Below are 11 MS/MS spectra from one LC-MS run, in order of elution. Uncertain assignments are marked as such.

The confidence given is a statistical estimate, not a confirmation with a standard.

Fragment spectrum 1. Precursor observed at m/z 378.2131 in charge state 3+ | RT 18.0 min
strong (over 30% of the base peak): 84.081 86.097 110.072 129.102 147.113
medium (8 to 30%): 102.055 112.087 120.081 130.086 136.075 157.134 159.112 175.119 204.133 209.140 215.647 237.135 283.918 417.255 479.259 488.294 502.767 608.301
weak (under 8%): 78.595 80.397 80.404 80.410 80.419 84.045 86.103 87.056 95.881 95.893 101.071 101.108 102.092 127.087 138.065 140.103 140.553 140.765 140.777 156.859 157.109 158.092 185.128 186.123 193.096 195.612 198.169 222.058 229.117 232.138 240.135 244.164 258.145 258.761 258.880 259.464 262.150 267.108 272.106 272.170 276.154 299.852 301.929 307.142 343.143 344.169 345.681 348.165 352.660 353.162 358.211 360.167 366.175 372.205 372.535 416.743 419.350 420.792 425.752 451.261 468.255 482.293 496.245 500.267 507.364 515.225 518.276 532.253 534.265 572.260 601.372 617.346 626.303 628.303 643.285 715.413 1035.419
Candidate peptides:
  KCSVNLANKR, probability 99%
Assigned peaks: 175.119 is y(1), 417.255 is y(3), 488.294 is y(4), 601.372 is y(5), 715.413 is y(6), 358.211 is y(6)(2+), 451.261 is y(8)(2+), 502.767 is y(9)(2+), 532.253 is b(5), 157.109 is y(1)-H2O, 158.092 is y(1)-NH3, 515.225 is b(5)-NH3, 628.303 is b(6)-NH3, 101.108 is a(1), 372.205 is precursor-H2O(3+), 372.535 is precursor-NH3(3+), 84.081 is K-NH3 immonium, 86.097 is L/I immonium, 87.056 is N immonium, 112.087 is R-NH3 immonium

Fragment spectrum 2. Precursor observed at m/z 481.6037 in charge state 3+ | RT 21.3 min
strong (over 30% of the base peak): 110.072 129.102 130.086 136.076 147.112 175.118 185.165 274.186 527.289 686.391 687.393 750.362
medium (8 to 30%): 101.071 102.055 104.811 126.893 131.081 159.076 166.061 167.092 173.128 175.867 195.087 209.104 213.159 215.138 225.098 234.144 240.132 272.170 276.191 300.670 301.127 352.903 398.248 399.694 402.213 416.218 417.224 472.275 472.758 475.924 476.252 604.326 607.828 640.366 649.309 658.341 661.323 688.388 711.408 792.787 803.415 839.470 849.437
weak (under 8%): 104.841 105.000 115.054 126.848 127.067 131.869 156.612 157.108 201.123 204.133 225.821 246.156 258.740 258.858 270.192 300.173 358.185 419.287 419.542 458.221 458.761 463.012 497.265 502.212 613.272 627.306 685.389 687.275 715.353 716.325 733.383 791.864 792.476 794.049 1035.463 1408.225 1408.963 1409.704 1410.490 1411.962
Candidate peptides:
  RLQEIAQKEAEK, probability 99%
Assigned peaks: 147.112 is y(1), 604.326 is y(5), 803.415 is y(7), 402.213 is y(7)(2+), 458.761 is y(8)(2+), 270.192 is b(2), 398.248 is b(3), 527.289 is b(4), 640.366 is b(5), 711.408 is b(6), 839.470 is b(7), 129.102 is y(1)-H2O, 130.086 is y(1)-NH3, 458.221 is y(4)-H2O, 715.353 is y(6)-NH3, 358.185 is y(6)-NH3(2+), 475.924 is precursor-NH3(3+), 101.071 is Q immonium, 102.055 is E immonium

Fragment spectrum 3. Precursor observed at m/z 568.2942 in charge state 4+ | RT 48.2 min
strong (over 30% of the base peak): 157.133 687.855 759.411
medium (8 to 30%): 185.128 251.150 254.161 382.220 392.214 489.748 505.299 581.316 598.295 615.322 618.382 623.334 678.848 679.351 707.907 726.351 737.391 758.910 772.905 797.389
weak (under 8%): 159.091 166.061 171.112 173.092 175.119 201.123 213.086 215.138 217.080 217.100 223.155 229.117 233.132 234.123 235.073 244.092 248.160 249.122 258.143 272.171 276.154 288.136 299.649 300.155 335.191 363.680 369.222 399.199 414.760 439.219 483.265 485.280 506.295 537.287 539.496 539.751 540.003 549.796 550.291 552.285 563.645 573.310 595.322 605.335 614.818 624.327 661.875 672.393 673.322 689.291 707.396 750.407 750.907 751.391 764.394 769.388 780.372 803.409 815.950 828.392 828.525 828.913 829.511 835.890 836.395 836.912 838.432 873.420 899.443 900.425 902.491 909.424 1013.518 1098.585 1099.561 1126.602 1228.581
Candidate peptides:
  RPQTDQAVEFFIRDKYEK, probability 99%
Assigned peaks: 276.154 is y(2), 439.219 is y(3), 838.432 is y(6), 1098.585 is y(8), 549.796 is y(8)(2+), 623.334 is y(9)(2+), 687.855 is y(10)(2+), 737.391 is y(11)(2+), 772.905 is y(12)(2+), 254.161 is b(2), 382.220 is b(3), 483.265 is b(4), 598.295 is b(5), 299.649 is b(5)(2+), 726.351 is b(6), 363.680 is b(6)(2+), 797.389 is b(7), 399.199 is b(7)(2+), 258.143 is y(2)-H2O, 550.291 is y(4)-NH3, 614.818 is y(9)-NH3(2+), 678.848 is y(10)-H2O(2+), 679.351 is y(10)-NH3(2+), 764.394 is y(12)-NH3(2+), 233.132 is b(4)-H2O(2+), 780.372 is b(7)-NH3, 300.155 is int AVE
Another precursor seems to contribute: ALCATRQEPLLIGSTK/3 at m/z 567.65, with 185.128 is b(2), 248.160 is y(2), 288.136 is b(3), 335.191 is y(3), 392.214 is y(4), 505.299 is y(5), 618.382 is y(6), 873.420 is b(8)

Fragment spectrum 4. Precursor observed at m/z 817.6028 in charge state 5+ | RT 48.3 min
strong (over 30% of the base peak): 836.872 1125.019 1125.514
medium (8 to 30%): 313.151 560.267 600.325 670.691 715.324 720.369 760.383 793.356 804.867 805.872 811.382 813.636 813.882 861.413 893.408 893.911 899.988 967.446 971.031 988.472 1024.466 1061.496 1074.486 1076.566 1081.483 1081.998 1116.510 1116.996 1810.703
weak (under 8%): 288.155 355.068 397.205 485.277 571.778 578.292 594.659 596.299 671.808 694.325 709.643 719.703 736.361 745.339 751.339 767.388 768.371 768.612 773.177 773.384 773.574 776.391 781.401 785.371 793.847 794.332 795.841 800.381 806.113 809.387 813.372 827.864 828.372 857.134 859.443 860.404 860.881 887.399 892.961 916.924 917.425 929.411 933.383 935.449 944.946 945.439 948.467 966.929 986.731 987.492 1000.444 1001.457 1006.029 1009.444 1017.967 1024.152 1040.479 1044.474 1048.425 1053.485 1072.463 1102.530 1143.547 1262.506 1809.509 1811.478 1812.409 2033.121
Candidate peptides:
  AAPQSPSVPKKPGPPVLSSDPNM(ox)LSNEEAGHHFEQM(ox)LK, probability 60%
Assigned peaks: 948.467 is y(7), 571.778 is y(9)(2+), 671.808 is y(11)(2+), 793.356 is y(13)(2+), 836.872 is y(14)(2+), 893.408 is y(15)(2+), 966.929 is y(16)(2+), 1072.463 is y(18)(2+), 715.324 is y(18)(3+), 971.031 is b(20)(2+), 1076.566 is b(22)(2+), 397.205 is y(6)-H2O(2+), 1125.514 is y(9)-NH3, 804.867 is y(14)-CH4SO(2+), 827.864 is y(14)-H2O(2+), 828.372 is y(14)-NH3(2+), 861.413 is y(15)-CH4SO(2+), 1040.479 is y(18)-CH4SO(2+), 720.369 is b(8)-H2O, 288.155 is int LSS, 313.151 is int PQS, 596.299 is int PQSPSV, 893.911 is y(15)(2+) isotope

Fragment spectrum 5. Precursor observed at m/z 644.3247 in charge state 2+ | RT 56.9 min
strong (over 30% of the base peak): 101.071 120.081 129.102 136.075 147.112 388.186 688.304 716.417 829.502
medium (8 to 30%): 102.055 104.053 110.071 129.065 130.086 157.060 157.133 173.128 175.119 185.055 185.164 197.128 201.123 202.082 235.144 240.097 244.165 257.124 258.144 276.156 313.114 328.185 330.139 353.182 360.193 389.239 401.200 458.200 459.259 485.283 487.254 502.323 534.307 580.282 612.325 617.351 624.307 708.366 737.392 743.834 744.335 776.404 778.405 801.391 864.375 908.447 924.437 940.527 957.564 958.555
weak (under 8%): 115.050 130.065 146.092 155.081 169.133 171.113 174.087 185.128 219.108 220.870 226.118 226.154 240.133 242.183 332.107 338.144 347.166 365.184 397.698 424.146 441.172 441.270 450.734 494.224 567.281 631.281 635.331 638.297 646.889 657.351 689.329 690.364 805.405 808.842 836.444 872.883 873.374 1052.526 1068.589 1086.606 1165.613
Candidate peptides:
  (pyro)-QLYVLGHEAM(ox)K, probability 99%
Assigned peaks: 147.112 is y(1), 365.184 is y(3), 494.224 is y(4), 631.281 is y(5), 688.304 is y(6), 801.391 is y(7), 401.200 is y(7)(2+), 450.734 is y(8)(2+), 388.186 is b(3), 487.254 is b(4), 657.351 is b(6), 129.102 is y(1)-H2O, 130.086 is y(1)-NH3, 624.307 is y(6)-CH4SO, 737.392 is y(7)-CH4SO, 776.404 is b(7)-H2O, 197.128 is a(2), 360.193 is a(3), 459.259 is a(4), 612.325 is precursor-CH4SO(2+), 338.144 is int HEA, 101.071 is Q immonium, 102.055 is E immonium, 104.053 is M immonium, 110.071 is H immonium, 136.075 is Y immonium
Another precursor seems to contribute: SNQQLVDIIEK/2 at m/z 643.85, with 202.082 is b(2), 276.156 is y(2), 330.139 is b(3), 389.239 is y(3), 458.200 is b(4), 502.323 is y(4), 617.351 is y(5), 716.417 is y(6), 829.502 is y(7), 957.564 is y(8)

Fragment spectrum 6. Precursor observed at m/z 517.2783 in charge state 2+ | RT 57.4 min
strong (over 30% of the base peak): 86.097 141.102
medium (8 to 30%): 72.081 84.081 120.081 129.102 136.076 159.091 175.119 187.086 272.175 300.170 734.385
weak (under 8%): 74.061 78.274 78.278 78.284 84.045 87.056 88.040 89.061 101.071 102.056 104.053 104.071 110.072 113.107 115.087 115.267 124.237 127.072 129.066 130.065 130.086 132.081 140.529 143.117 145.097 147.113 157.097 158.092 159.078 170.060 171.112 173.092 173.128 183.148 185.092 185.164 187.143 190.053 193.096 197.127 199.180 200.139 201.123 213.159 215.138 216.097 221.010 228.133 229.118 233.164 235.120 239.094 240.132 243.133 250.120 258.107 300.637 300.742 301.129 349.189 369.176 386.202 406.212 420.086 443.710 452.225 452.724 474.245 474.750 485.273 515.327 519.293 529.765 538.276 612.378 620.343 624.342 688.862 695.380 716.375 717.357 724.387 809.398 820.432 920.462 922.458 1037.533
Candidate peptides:
  LWNTLGVCK, probability 99%
Assigned peaks: 147.113 is y(1), 250.120 is y(2), 349.189 is y(3), 406.212 is y(4), 519.293 is y(5), 620.343 is y(6), 734.385 is y(7), 920.462 is y(8), 300.170 is b(2), 129.102 is y(1)-H2O, 130.086 is y(1)-NH3, 716.375 is y(7)-H2O, 717.357 is y(7)-NH3, 452.225 is y(8)-NH3(2+), 272.175 is a(2), 143.117 is int LG-CO, 157.097 is int GV, 171.112 is int LG, 187.143 is int TL-CO, 197.127 is int TL-H2O, 215.138 is int TL, 216.097 is int NT, 301.129 is int WN, 386.202 is int NTLG, 72.081 is V immonium, 74.061 is T immonium, 84.081 is K-NH3 immonium, 86.097 is L/I immonium, 87.056 is N immonium, 159.091 is W immonium

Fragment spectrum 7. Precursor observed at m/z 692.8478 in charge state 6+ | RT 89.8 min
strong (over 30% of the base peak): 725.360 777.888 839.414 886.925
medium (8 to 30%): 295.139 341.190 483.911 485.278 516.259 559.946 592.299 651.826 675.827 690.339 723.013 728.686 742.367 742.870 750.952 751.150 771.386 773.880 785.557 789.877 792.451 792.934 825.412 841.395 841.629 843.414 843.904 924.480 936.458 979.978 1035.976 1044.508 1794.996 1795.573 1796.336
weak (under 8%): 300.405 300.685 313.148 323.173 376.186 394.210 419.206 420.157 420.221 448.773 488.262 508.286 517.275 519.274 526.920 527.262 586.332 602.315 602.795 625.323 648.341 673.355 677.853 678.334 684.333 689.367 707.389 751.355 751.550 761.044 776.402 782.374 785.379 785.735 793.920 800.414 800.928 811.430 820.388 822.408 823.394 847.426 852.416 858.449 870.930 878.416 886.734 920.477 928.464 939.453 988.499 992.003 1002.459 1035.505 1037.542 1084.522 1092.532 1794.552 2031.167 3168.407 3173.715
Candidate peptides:
  DLFDMKPFEDALRVPPPPQSVSMAEQLRGEPWFHGK, probability 90%
Assigned peaks: 341.190 is y(3), 488.262 is y(4), 771.386 is y(6), 677.853 is y(11)(2+), 742.367 is y(12)(2+), 777.888 is y(13)(2+), 843.414 is y(14)(2+), 886.925 is y(15)(2+), 979.978 is y(17)(2+), 1092.532 is y(19)(2+), 728.686 is y(19)(3+), 376.186 is b(3), 789.877 is b(13)(2+), 526.920 is b(13)(3+), 839.414 is b(14)(2+), 559.946 is b(14)(3+), 592.299 is b(15)(3+), 936.458 is b(16)(2+), 761.044 is b(20)(3+), 939.453 is y(8)-H2O, 878.416 is y(15)-NH3(2+), 1035.505 is y(18)-NH3(2+), 295.139 is int PQS-H2O, 313.148 is int PQS, 420.221 is int PPPQ, 517.275 is int PPPPQ, 742.870 is y(12)(2+) isotope

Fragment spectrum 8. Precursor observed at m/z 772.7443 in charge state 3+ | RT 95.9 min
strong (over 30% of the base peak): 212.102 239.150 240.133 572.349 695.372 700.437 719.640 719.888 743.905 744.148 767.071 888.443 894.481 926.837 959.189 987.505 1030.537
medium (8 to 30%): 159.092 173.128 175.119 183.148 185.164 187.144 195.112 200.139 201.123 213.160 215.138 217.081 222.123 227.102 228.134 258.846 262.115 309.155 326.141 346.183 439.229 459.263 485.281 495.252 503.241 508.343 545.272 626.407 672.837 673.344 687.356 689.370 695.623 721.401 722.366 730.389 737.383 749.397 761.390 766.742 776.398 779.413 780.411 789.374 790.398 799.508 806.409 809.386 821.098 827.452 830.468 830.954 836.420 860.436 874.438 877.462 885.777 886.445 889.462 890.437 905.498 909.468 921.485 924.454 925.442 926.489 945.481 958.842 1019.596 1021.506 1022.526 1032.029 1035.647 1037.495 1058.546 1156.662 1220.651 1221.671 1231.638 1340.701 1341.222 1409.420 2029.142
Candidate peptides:
  QKPSNTEDFIEDIVKLINGR, probability 90%
Assigned peaks: 175.119 is y(1), 346.183 is y(3), 459.263 is y(4), 572.349 is y(5), 700.437 is y(6), 799.508 is y(7), 1156.662 is y(10), 830.954 is y(14)(2+), 1030.537 is y(18)(2+), 687.356 is y(18)(3+), 239.150 is b(2)-H2O, 240.133 is b(2)-NH3, 766.742 is precursor-H2O(3+), 767.071 is precursor-NH3(3+)

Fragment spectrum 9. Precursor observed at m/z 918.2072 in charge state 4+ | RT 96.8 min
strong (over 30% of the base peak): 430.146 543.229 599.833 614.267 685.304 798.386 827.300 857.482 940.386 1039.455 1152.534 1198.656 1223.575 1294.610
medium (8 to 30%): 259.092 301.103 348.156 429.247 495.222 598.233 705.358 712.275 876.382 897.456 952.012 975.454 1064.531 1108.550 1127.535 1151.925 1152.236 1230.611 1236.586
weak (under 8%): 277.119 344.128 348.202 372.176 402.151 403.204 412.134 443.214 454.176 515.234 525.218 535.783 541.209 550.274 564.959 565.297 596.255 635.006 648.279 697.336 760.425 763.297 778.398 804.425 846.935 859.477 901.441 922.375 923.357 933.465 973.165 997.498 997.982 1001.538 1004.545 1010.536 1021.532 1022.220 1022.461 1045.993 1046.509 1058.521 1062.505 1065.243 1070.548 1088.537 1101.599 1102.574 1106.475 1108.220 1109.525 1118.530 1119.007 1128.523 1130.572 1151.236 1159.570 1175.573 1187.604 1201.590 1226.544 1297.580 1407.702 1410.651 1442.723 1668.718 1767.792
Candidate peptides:
  AFEMEFDLDKALEEVPIHIEDPPFPSLRQEK, probability 99%
Assigned peaks: 760.425 is y(6), 857.482 is y(7), 429.247 is y(7)(2+), 1004.545 is y(8), 1101.599 is y(9), 1198.656 is y(10), 599.833 is y(10)(2+), 1442.723 is y(12), 778.398 is y(13)(2+), 846.935 is y(14)(2+), 564.959 is y(14)(3+), 952.012 is y(16)(2+), 635.006 is y(16)(3+), 1001.538 is y(17)(2+), 1130.572 is y(19)(2+), 1021.532 is y(26)(3+), 1064.531 is y(27)(3+), 1108.220 is y(28)(3+), 1151.236 is y(29)(3+), 348.156 is b(3), 1226.544 is b(10), 1297.580 is b(11), 1410.651 is b(12), 1668.718 is b(14), 1767.792 is b(15), 1236.586 is b(21)(2+), 348.202 is int PIH, 372.176 is int LEE, 443.214 is int ALEE, 495.222 is int HIED, 705.358 is int PIHIED, 565.297 is y(14)(3+) isotope, 1108.550 is y(28)(3+) isotope

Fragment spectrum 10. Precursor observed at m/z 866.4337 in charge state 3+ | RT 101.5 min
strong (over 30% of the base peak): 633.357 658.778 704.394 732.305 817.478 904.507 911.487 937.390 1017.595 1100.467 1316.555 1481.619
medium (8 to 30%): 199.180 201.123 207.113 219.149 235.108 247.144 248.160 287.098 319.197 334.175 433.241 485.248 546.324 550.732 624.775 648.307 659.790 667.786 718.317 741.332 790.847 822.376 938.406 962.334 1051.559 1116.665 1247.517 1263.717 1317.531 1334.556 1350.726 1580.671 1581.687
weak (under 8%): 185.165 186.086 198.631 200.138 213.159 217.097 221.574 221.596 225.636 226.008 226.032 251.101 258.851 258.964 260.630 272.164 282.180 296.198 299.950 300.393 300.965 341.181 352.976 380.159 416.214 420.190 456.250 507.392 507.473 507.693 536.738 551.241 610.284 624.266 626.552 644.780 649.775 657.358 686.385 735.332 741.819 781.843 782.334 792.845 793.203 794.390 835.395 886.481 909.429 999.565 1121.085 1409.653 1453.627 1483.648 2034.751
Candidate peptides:
  NRDVYSSDYFSFVLSLASLNATK, probability 99%
Assigned peaks: 248.160 is y(2), 319.197 is y(3), 433.241 is y(4), 546.324 is y(5), 633.357 is y(6), 704.394 is y(7), 817.478 is y(8), 904.507 is y(9), 1017.595 is y(10), 1116.665 is y(11), 1263.717 is y(12), 485.248 is b(4), 648.307 is b(5), 735.332 is b(6), 822.376 is b(7), 937.390 is b(8), 1100.467 is b(9), 550.732 is b(9)(2+), 1247.517 is b(10), 624.266 is b(10)(2+), 1334.556 is b(11), 667.786 is b(11)(2+), 1481.619 is b(12), 741.332 is b(12)(2+), 1580.671 is b(13), 790.847 is b(13)(2+), 416.214 is y(4)-NH3, 686.385 is y(7)-H2O, 999.565 is y(10)-H2O, 718.317 is b(6)-NH3, 1316.555 is b(11)-H2O, 1317.531 is b(11)-NH3, 658.778 is b(11)-H2O(2+), 732.305 is b(12)-H2O(2+), 781.843 is b(13)-H2O(2+), 782.334 is b(13)-NH3(2+), 1453.627 is a(12), 185.165 is int VL-CO, 186.086 is int NA, 201.123 is int LS, 207.113 is int FS-CO, 213.159 is int VL, 217.097 is int FS-H2O, 219.149 is int FV-CO, 235.108 is int FS, 247.144 is int FV, 251.101 is int YS, 334.175 is int SFV, 1581.687 is b(13) isotope

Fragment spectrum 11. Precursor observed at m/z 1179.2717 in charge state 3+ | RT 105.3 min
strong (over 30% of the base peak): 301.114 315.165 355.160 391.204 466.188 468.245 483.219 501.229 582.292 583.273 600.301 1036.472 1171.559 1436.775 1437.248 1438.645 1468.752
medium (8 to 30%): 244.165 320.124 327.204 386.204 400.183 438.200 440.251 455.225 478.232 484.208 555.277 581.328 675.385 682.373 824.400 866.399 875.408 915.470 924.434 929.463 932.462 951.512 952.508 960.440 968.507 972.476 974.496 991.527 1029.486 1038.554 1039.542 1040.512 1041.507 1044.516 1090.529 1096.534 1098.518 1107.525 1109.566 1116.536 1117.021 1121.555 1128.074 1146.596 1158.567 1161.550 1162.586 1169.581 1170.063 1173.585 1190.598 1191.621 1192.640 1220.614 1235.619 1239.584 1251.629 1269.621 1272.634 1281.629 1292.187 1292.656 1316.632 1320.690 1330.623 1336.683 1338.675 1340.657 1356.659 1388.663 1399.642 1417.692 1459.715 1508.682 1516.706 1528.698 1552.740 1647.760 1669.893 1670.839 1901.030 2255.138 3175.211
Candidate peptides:
  SLNADVPEQLITPLVSLGHISMLAPDQFASPM(ox)K, probability 90%
Assigned peaks: 391.204 is y(3), 478.232 is y(4), 824.400 is y(7), 1036.472 is y(9), 1107.525 is y(10), 1220.614 is y(11), 1438.645 is y(13), 2255.138 is y(21), 1128.074 is y(21)(2+), 1468.752 is y(27)(2+), 315.165 is b(3), 386.204 is b(4), 501.229 is b(5), 600.301 is b(6), 327.204 is y(3)-CH4SO, 972.476 is y(9)-CH4SO, 1169.581 is y(22)-H2O(2+), 483.219 is b(5)-H2O, 484.208 is b(5)-NH3, 582.292 is b(6)-H2O, 583.273 is b(6)-NH3, 1173.585 is precursor-NH3(3+), 301.114 is int NAD, 355.160 is int PEQ, 400.183 is int NADV, 468.245 is int PEQL, 581.328 is int PEQLI, 682.373 is int PEQLIT

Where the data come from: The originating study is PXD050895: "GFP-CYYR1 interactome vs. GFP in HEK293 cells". The biological source of the sample is Homo sapiens. Recorded for this sample: strain: HEK293; material: cell lysate; extract: GFP-Trap affinity pull-down. The peptides result from digestion with trypsin. Instrument = Q Exactive HF-X; fragmentation = HCD.